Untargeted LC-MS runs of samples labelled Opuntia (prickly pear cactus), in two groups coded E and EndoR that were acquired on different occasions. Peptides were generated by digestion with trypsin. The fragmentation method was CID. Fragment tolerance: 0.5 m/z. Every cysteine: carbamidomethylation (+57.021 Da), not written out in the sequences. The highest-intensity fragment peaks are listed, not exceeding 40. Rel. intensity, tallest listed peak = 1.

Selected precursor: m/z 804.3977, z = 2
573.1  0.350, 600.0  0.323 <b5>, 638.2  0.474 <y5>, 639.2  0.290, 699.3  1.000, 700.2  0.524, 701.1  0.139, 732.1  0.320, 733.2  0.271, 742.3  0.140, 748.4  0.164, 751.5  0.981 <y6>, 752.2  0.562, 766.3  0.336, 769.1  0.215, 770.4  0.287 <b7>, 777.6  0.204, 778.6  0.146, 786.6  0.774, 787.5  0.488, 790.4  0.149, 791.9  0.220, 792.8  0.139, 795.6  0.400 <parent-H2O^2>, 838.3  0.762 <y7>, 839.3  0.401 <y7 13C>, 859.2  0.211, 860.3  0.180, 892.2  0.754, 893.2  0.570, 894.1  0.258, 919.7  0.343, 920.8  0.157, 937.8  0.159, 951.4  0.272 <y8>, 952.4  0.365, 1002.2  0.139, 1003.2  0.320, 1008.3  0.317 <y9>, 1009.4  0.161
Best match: LDELEGISIGNYER
Posterior probability: 90%
PTMs: none
Molecular formula: C69H110N18O26
Calculated monoisotopic mass: 1606.7839 Da
Bonds covered: 5 of 13
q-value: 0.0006
Observed mass: 1606.781 Da